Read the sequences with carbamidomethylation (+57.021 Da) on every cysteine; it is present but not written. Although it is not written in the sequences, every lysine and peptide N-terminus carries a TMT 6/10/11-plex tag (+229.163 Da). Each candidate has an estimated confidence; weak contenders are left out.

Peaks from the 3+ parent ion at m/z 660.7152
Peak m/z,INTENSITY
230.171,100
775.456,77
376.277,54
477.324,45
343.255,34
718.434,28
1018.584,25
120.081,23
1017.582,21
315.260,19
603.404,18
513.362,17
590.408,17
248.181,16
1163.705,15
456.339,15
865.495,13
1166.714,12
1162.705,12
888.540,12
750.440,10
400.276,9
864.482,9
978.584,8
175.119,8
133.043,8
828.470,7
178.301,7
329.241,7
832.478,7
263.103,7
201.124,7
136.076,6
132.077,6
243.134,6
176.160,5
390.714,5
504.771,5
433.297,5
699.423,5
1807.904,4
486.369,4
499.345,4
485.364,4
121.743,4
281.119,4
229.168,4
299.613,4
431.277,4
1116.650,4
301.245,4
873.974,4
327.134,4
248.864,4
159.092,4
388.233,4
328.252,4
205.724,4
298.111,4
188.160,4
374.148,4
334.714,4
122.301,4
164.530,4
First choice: IGLFDLEVNCLTK 99%
Modifications: only the fixed ones
Chemical formula: C84[13C]8H152N18[15N]2O25S
Intensity explained: 63%
Backbone bonds with an ion: 11 of 12
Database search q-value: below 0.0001
Source protein: Probable phospholipid-transporting ATPase IIA (Atp9a, O70228)
Protein positions: 293-305
Organism: Mus musculus
Observed mass: 1979.124 Da
Ions assigned: 120.081 is Imm-F; 133.043 is Imm-C(cam); 230.171 is cleaved tag; 243.134 is internal-LE; 263.103 is internal-FD; 315.260 is a1; 343.255 is b1; 374.148 is internal-VNC; 376.277 is y1; 400.276 is b2; 477.324 is y2; 485.364 is a3; 513.362 is b3; 590.408 is y3; 750.440 is y4; 775.456 is b5; 864.482 is y5; 888.540 is b6; 1017.582 is b7; 1018.584 is b7 13C; 1116.650 is b8

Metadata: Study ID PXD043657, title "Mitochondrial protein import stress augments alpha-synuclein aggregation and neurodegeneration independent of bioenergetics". organism=Mus musculus. Recorded for this sample: material: spinal cord, Triton X-100 insoluble fraction; extract: 0.5% Triton X-100 insoluble fraction. Protease: trypsin. Spectra were acquired on Orbitrap Fusion Lumos.